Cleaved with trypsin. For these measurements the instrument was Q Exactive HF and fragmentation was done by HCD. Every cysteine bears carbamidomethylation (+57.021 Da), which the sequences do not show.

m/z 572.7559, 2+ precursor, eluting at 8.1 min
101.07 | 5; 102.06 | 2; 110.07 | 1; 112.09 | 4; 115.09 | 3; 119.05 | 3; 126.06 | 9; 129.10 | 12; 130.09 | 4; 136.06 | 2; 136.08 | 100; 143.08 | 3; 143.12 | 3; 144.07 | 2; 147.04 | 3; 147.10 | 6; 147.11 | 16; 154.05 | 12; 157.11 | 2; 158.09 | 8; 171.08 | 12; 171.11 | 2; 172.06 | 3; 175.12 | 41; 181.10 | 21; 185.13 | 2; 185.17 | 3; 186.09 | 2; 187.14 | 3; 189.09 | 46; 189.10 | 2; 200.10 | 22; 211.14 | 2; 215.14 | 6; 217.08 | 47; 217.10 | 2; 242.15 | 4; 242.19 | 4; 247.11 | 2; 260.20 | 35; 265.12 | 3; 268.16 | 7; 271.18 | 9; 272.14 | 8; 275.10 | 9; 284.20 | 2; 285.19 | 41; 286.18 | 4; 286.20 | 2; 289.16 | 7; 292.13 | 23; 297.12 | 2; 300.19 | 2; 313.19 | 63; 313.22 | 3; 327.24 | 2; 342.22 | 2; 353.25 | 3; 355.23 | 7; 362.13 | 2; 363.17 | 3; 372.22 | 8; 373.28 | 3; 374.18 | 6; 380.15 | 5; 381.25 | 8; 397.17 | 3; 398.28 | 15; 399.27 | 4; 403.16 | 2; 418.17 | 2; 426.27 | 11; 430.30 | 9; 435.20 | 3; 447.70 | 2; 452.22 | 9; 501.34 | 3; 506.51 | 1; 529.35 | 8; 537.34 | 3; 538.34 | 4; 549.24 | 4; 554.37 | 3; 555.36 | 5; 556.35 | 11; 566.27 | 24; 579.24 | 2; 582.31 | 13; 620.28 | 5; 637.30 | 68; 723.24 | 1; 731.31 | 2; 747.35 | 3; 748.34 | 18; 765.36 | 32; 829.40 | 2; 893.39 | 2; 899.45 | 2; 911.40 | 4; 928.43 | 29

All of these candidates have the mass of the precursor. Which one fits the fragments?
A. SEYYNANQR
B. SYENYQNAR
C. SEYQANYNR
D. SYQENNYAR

The answer is C. Counting the matched b and y ions gives 5 for A, 3 for B, 10 for C and 2 for D.

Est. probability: 99%
Annotation: 101.07 -> imm Q, 102.06 -> imm E, 112.09 -> imm R-NH3, 136.08 -> imm Y, 157.11 -> y1-H2O, 158.09 -> y1-NH3, 175.12 -> y1, 186.09 -> internal AN, 189.09 -> a2, 200.10 -> internal QA, 217.08 -> b2, 272.14 -> y2-NH3, 289.16 -> y2, 292.13 -> internal YQ, 362.13 -> b3-H2O, 363.17 -> internal YQA, 380.15 -> b3, 435.20 -> y3-NH3, 452.22 -> y3, 549.24 -> y4-NH3, 566.27 -> y4, 579.24 -> b5, 620.28 -> y5-NH3, 637.30 -> y5, 748.34 -> y6-NH3, 765.36 -> y6, 911.40 -> y7-NH3, 928.43 -> y7